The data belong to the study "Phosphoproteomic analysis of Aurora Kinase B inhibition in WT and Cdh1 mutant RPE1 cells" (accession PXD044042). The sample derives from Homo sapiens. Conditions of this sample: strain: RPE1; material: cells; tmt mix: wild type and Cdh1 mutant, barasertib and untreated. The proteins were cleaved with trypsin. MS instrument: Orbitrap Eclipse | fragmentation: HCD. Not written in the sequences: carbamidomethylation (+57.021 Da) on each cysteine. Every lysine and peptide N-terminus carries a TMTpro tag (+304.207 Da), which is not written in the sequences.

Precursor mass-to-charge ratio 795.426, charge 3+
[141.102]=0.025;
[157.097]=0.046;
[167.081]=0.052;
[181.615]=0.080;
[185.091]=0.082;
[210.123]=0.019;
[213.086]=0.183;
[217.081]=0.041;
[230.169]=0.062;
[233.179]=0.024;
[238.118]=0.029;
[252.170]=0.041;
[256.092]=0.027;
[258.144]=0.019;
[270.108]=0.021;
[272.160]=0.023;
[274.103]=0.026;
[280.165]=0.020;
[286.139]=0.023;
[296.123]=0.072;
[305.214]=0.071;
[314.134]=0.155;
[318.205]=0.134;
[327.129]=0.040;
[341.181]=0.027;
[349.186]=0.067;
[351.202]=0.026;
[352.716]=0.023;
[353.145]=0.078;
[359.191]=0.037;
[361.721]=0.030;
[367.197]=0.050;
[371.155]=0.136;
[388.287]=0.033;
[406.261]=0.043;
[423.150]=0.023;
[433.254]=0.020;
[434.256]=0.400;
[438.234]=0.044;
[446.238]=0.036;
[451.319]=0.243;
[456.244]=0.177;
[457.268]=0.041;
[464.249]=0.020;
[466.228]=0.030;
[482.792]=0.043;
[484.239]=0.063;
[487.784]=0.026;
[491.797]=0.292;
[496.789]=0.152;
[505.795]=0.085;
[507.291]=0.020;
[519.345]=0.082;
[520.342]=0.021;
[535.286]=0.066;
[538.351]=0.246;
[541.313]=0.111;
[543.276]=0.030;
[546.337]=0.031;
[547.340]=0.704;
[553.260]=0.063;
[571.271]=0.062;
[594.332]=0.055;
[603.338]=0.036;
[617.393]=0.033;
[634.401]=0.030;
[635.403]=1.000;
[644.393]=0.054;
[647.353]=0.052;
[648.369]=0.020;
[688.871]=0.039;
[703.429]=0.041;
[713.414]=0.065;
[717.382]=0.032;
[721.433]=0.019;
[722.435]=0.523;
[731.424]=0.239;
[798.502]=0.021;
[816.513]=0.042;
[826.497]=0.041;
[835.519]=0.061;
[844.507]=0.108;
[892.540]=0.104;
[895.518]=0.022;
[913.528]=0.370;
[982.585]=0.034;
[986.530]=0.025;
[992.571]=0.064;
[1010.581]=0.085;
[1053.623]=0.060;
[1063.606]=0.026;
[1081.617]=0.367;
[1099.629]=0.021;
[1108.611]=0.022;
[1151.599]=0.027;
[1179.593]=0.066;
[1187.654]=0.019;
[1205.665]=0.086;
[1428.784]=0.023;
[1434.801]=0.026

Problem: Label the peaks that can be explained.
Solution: 635.403 (y3) | 547.340 (b2) | 722.435 (y4) | 434.256 (b1) | 913.528 (b6-H3PO4) | 1081.617 (b8-H3PO4) | 538.351 (y2) | 451.319 (y1) | 731.424 (b4) | 213.086 (internal PD) | 314.134 (internal PDT) | 371.155 (internal PDTG) | 318.205 (y3^2) | 844.507 (b5) | 892.540 (y6) | 1205.665 (y9) | 1010.581 (b7-H3PO4) | 519.345 (a2) | 185.091 (internal PS) | 296.123 (internal PDT-H2O) | 305.214 (tag ion) | 1179.593 (b8) | 713.414 (b4-H2O) | 484.239 (internal PDTGL) | 571.271 (internal PDTGLS) | 835.519 (y5) | 594.332 (y9-H2O^2) | 644.393 (b3) | 167.081 (internal PS-H2O) | 157.097 (internal PS-CO) | 406.261 (a1) | 816.513 (a5) | 826.497 (b5-H2O) | 217.081 (internal DT) | 703.429 (a4) | 359.191 (internal TGLS) | 603.338 (y9^2) | 617.393 (y3-H2O) | 361.721 (y4^2) | 256.092 (internal DTG-H2O) | 1151.599 (a8) | 274.103 (internal DTG) | 272.160 (internal TGL) | 352.716 (y4-H2O^2) | 1108.611 (y8) | 520.342 (y2-H2O) | 1187.654 (y9-H2O) | 258.144 (internal GLS)

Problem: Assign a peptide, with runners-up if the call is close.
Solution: ELPSLS(+79.97)PAPDTGLSPSK (very strong, 99%)

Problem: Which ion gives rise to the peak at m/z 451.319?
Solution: The ion at m/z 451.319 is y1, corresponding to the last residue (K), charge 1+.

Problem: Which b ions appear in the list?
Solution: b1, b2, b3, b4, b5 and b8.

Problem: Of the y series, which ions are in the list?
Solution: y1, y2, y3, y4, y5, y6, y8 and y9.

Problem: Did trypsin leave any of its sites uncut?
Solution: Count: 0.